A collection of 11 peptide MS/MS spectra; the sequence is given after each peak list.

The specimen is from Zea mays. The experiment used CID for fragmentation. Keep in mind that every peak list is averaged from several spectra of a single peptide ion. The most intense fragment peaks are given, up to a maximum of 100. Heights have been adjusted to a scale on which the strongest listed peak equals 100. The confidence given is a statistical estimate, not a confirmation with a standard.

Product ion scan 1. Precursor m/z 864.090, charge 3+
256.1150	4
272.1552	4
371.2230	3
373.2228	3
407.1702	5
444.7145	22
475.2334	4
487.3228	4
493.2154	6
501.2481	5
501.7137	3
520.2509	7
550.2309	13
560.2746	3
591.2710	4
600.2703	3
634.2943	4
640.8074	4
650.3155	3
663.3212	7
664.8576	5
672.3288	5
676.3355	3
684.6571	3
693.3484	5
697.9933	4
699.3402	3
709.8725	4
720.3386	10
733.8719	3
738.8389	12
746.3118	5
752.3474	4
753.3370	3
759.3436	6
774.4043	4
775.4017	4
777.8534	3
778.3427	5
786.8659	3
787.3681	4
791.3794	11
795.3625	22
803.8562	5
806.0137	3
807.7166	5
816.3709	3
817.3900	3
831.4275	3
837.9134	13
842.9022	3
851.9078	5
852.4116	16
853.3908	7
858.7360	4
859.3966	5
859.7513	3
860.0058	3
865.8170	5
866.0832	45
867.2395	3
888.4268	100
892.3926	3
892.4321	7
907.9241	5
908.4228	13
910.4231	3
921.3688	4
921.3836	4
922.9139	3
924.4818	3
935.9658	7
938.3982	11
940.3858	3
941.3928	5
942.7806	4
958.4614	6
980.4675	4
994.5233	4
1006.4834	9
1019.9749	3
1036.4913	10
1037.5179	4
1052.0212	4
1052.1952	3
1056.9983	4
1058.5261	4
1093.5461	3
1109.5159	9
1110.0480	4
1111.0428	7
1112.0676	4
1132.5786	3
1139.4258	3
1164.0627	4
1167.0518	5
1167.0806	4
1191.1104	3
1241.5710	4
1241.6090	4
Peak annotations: y4 = 493.22; y5 +G = 550.23; y6 +I = 663.32; y7 +G = 720.34; y8 +A = 791.38; y9 +P = 888.43; y9++ = 444.71; y10++ +I = 501.25; y11 +G = 1058.53; y18++ = 922.91; b3 +MQF = 407.17; b4 +L = 520.25; b10 = 1241.61; b14++ = 795.36; b15++ +I = 851.91; b17++ +PA = 935.97; b8-H2O = 980.47; b14-NH3++ = 786.87; b15-H2O++ = 842.90; int. FLLL = 487.32; b14-NH3++ 13C = 787.37
Putative peptide: MQFLLLDHNEFSGGIPAGIGGC[Carbamidomethyl]TR
Estimated probability: 0.99
Calculated mass: 2589.2468 Da | Bonds covered: 12 of 23 | Residues the ladder does not order: M1-F3, D7-E10, F11-G13, G21-R24

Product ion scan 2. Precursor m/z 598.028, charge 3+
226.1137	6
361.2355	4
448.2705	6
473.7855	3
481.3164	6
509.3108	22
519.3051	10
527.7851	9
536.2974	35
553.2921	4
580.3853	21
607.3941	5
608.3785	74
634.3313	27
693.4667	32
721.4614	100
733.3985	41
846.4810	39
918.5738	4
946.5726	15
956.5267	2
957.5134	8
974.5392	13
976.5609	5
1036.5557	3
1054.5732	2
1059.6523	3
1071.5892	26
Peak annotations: y3 +TLK = 361.24; y4 +S = 448.27; y5 +A = 519.31; y6 +D = 634.33; y7 +V = 733.40; y8 +L = 846.48; y9 +Q = 974.54; y10 +P = 1071.59; y10++ = 536.30; b5 = 509.31; b6 +V = 608.38; b7 +L = 721.46; b9 +PQ = 946.57; b9++ = 473.79; b10 +L = 1059.65; y9-H2O = 956.53; y9-NH3 = 957.51; y10-NH3++ = 527.79; a5 = 481.32; a6 = 580.39; a7 = 693.47; a9 = 918.57; int. PQ = 226.11; int. PQLVD = 553.29
Putative peptide: LRPAAVLPQLVDASTLK
Estimated probability: 0.99
Calculated mass: 1791.0618 Da | Bonds covered: 10 of 16 | Residues the ladder does not order: L1-A5, T15-K17

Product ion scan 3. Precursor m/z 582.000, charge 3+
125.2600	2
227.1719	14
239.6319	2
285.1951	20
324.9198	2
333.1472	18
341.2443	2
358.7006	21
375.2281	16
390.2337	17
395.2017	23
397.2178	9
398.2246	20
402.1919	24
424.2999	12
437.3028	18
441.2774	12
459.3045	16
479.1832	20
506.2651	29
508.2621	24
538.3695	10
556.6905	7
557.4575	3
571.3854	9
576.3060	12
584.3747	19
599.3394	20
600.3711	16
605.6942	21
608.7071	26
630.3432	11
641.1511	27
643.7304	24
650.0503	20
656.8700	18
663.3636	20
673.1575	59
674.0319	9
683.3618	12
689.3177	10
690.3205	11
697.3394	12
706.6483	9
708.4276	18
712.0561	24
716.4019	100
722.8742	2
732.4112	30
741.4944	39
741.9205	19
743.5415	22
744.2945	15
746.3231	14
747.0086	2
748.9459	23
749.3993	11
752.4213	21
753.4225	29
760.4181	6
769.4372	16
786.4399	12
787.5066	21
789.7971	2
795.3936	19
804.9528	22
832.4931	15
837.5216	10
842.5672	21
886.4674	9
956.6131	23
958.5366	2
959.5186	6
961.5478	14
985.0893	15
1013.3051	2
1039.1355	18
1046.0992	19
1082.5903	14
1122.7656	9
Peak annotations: y3 +SIR = 375.23; y4 +M = 506.27; y6 +PI = 716.40; y6++ = 358.70; y8 +EL = 958.54; b2 +LL = 227.17; b3 +Y = 390.23; b5 +PI = 600.37; b6 +W = 786.44; precursor-NH3+++ = 576.31
Putative peptide: LLYPIWELPIMSIR
Estimated probability: 0.99
Calculated mass: 1742.9793 Da | Bonds covered: 7 of 13 | Residues the ladder does not order: P4-I5, E7-L8, P9-I10, S12-R14

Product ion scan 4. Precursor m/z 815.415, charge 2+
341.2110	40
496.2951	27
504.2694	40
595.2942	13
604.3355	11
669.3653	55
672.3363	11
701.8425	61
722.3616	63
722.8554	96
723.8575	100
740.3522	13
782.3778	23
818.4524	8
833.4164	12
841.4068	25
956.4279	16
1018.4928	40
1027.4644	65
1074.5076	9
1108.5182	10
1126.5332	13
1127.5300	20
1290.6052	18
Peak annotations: y4 = 496.30; y6 +EN[Deamidated] = 740.35; y7 +T = 841.41; y8 +D = 956.43; y9 +A = 1027.46; y10 +V = 1126.53; y12++ +LY = 701.84; b3 +NIL = 341.21; b4 +Y = 504.27; y6-H2O = 722.36; y10-H2O = 1108.52
Putative peptide: NILYVADTEN[Deamidated]HALR
Estimated probability: 0.99
Calculated mass: 1628.8158 Da | Bonds covered: 8 of 13 | Residues the ladder does not order: N1-I2, E9-N10, H11-R14

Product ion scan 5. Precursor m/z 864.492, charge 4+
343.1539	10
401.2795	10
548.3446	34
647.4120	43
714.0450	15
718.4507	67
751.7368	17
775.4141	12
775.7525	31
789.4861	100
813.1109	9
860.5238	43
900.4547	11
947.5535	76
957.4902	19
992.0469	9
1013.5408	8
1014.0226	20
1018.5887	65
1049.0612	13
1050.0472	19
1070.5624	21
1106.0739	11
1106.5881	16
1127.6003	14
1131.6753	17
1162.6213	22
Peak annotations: y3 +LLR = 401.28; y4 +F = 548.34; y5 +V = 647.41; y6 +A = 718.45; y7 +A = 789.49; y8 +A = 860.52; y9 +S = 947.55; y10 +A = 1018.59; y11 +I = 1131.68; b3 +NLD = 343.15; b18++ = 1014.02; b19++ +L = 1070.56; b19+++ = 714.05; b20+++ +L = 751.74; b21++ +A = 1162.62; b21+++ = 775.41; b22+++ +I = 813.11; b21+++ 13C = 775.75
Putative peptide: NLDFATWASEHSSKLLLLLLAIASAAAVFLLR
Estimated probability: 0.90
Calculated mass: 3453.9388 Da | Bonds covered: 13 of 31 | Residues the ladder does not order: N1-D3, F4-L18, L30-R32

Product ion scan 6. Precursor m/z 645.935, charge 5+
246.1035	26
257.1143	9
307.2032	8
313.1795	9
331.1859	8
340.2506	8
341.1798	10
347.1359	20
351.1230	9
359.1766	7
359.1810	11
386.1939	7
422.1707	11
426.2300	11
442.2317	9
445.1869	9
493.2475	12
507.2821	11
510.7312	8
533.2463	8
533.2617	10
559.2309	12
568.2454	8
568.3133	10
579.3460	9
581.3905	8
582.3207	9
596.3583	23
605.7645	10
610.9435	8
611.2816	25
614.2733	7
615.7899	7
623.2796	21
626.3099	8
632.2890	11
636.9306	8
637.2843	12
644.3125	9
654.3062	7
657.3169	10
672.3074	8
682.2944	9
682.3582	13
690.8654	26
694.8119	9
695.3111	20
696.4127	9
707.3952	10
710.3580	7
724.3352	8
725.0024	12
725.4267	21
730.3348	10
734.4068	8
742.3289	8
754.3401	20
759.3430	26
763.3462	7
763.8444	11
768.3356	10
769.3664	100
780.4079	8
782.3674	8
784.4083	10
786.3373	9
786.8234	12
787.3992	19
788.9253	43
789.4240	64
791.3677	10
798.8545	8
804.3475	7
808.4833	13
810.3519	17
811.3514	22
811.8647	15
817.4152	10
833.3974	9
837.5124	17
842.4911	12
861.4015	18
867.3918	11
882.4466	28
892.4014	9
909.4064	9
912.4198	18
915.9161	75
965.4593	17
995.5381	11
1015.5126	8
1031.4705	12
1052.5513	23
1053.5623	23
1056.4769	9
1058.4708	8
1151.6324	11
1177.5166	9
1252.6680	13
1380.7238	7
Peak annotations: y7 = 811.35; y8 +T = 912.42; y10 +QH = 1177.52; y12++ +PN = 694.81; y13++ +H = 763.35; y14++ +A = 798.85; y15++ +H = 867.39; y16++ +P = 915.92; y16+++ = 610.94; y17++ +V = 965.46; y19+++ +QM = 730.33; y20+++ +S = 759.34; b3 +LLL = 340.25; b5 +QQ = 596.36; b7 +QL = 837.51; b23+++ = 882.45; y9-H2O = 1031.47; y11-H2O++ = 637.28; y13-H2O++ = 754.34; b5-NH3 = 579.35; b6-NH3 = 707.40; int. SQM = 347.14; int. PHAHPN = 654.31; y13++ 13C = 763.84
Putative peptide: LLLQQQLLSQMVPHAHPNQHTDDSYALK
Estimated probability: 0.99
Calculated mass: 3224.6401 Da | Bonds covered: 15 of 27 | Residues the ladder does not order: Q6-L7, Q10-M11, P17-N18, Q19-H20, S24-K28

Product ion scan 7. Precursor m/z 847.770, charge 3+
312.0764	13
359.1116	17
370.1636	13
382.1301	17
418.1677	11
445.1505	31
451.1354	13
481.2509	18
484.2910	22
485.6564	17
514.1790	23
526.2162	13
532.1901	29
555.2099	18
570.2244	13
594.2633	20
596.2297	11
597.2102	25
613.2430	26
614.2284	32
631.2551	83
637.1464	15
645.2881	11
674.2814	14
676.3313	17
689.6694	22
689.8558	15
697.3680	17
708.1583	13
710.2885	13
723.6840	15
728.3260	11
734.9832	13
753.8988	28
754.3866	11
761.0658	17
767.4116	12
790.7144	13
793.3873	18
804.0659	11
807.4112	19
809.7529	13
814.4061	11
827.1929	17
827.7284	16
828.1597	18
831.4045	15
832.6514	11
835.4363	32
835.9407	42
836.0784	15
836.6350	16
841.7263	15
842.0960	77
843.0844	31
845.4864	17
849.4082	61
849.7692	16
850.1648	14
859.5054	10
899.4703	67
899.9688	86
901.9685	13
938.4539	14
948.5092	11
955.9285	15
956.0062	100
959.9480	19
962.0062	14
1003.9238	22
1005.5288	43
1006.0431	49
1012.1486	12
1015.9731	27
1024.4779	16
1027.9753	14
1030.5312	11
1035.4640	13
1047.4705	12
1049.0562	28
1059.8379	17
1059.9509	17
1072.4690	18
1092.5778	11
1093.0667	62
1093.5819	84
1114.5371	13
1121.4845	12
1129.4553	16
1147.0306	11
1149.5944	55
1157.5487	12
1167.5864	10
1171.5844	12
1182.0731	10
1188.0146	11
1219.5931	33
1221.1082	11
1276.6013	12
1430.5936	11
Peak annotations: y12++ = 697.37; y13++ +I = 753.90; y14++ +Y = 835.44; y15++ +Q = 899.47; y16++ +I = 956.01; y17++ +V = 1005.53; y18++ +S = 1049.06; y19++ +S = 1092.58; y20++ +N = 1149.59; y21+++ +E = 809.75; b4 = 445.15; b5 +S = 532.19; b6 +V = 631.26; b9 +IQY = 1035.46; b11 +IQ = 1276.60; b18++ = 1027.98; b5-H2O = 514.18; b6-H2O = 613.24; b6-NH3 = 614.23; precursor-NH3+++ = 842.10; int. QDD = 359.11; y14++ 13C = 835.94; y15++ 13C = 899.97; y17++ 13C = 1006.04
Putative peptide: NENSSVIQYIQVHQDDAILNIK
Estimated probability: 0.99
Calculated mass: 2540.2871 Da | Bonds covered: 12 of 21 | Residues the ladder does not order: V12-I18, L19-K22

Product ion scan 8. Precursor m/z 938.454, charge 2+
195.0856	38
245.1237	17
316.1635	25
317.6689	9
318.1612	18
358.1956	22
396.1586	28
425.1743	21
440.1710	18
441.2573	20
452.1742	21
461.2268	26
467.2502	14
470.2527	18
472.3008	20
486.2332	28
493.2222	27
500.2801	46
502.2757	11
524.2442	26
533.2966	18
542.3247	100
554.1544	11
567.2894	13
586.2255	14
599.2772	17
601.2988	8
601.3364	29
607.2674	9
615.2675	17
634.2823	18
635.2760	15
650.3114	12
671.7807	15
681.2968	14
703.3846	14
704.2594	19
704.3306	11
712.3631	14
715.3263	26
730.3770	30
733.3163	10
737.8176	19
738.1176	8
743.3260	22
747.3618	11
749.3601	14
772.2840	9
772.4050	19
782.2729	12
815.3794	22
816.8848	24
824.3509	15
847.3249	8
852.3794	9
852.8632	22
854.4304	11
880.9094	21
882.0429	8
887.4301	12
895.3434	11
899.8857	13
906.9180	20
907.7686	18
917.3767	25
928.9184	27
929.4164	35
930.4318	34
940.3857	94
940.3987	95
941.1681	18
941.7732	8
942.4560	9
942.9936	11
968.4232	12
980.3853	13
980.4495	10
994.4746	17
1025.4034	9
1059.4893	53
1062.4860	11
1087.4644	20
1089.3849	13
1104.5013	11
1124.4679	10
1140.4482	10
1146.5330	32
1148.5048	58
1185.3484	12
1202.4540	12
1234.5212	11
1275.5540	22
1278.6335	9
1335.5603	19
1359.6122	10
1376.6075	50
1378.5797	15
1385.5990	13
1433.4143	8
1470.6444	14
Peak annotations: y5 = 542.32; y7 +ET = 772.41; y8 +D = 887.43; y10 +GD = 1059.49; y11 +S = 1146.53; y12 +E = 1275.55; y13 +T = 1376.61; b2 +LM = 245.12; b3 +A = 316.16; b5 +AI = 500.28; b6 +T = 601.34; b7 +E = 730.38; b11 = 1104.50; y9-NH3++ = 493.22; y13-NH3 = 1359.61; b7-H2O = 712.36; precursor-H2O++ = 929.42
Putative peptide: LMAAITESGDDETPLQGK
Estimated probability: 0.99
Calculated mass: 1874.8932 Da | Bonds covered: 9 of 17 | Residues the ladder does not order: L1-M2, A4-I5, G9-D10, E12-T13, P14-K18

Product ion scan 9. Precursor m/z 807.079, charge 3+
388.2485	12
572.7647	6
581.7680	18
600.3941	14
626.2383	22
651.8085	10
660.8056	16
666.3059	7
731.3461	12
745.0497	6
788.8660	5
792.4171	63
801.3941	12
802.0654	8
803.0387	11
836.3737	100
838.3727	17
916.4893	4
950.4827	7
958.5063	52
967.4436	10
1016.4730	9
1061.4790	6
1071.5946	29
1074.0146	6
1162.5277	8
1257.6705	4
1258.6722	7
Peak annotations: y3 +LQK = 388.25; y5 +LV = 600.39; y8 +DDQ = 958.51; y9 +L = 1071.59; y10 +W = 1257.67; y13++ +PQT = 792.42; b6 = 626.24; b8 +PL = 836.37; b10 +PQ = 1061.48; b11 +T = 1162.53; b11++ = 581.77; b13++ +WL = 731.35; b14++ +D = 788.87; b18++ = 1016.47; b11-H2O++ = 572.76; precursor-NH3+++ = 801.39
Putative peptide: MHGWGGPLPQTWLDDQLVLQK
Estimated probability: 0.90
Calculated mass: 2418.2154 Da | Bonds covered: 9 of 20 | Residues the ladder does not order: M1-G6, P7-L8, P9-Q10, D15-Q16, L17-V18, L19-K21

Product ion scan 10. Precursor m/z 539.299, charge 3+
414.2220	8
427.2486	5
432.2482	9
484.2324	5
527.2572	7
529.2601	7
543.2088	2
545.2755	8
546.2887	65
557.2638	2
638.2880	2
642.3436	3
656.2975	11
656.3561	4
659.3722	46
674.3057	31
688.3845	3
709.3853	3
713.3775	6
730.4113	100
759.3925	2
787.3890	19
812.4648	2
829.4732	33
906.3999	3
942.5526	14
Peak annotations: y4 = 432.25; y5 +N = 546.29; y6 +L = 659.37; y7 +A = 730.41; y8 +V = 829.47; y9 +L = 942.55; b7 = 674.31; b8 +L = 787.39; y5-NH3 = 529.26; y6-NH3 = 642.34; y7-NH3 = 713.38; b6-H2O = 527.26; b7-H2O = 656.30; a8 = 759.39; int. LAEL = 427.25
Putative peptide: MAGTLAELVALNSGLR
Estimated probability: 0.90
Calculated mass: 1614.8763 Da | Bonds covered: 6 of 15 | Residues the ladder does not order: M1-E7, S13-R16

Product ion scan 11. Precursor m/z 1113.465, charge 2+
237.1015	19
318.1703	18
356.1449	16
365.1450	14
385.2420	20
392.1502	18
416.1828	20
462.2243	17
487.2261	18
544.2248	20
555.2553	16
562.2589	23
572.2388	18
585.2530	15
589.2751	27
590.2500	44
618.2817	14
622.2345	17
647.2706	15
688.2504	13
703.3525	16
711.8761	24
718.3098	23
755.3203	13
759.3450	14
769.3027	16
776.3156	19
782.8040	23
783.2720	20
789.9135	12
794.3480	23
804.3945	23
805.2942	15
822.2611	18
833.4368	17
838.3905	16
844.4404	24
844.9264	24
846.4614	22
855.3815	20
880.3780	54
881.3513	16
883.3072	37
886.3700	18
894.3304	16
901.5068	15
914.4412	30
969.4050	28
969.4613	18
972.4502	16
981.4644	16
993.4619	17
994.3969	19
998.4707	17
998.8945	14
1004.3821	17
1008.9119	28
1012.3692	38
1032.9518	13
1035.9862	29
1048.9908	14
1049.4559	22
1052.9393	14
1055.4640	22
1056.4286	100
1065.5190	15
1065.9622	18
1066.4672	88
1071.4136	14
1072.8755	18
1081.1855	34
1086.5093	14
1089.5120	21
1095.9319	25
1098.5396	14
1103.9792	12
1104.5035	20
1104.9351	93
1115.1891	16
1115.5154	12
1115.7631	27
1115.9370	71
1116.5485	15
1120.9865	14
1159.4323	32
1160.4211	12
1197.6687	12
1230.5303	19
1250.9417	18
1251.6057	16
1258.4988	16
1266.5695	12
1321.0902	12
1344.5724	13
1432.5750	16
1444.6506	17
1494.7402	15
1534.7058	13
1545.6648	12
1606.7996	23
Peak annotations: y4 = 318.17; y6 +GS = 462.22; y10 = 1012.37; y11 +F = 1159.43; y12 +V = 1258.50; y14 +SS = 1432.58; y20++ = 1056.43; b5 = 590.25; b6 +G = 647.27; b7 +F = 794.35; y19-H2O++ = 998.89; b5-H2O = 572.24; b7-H2O = 776.32; b10-H2O = 1049.46; a5 = 562.26; precursor-NH3++ = 1104.94; y11 13C = 1160.42
Putative peptide: NPQSYGFSSVFETC[Carbamidomethyl]C[Carbamidomethyl]GSGGGK
Estimated probability: 0.99
Calculated mass: 2224.9154 Da | Bonds covered: 9 of 20 | Residues the ladder does not order: P2-Y5, E12-C15, G16-S17, G18-K21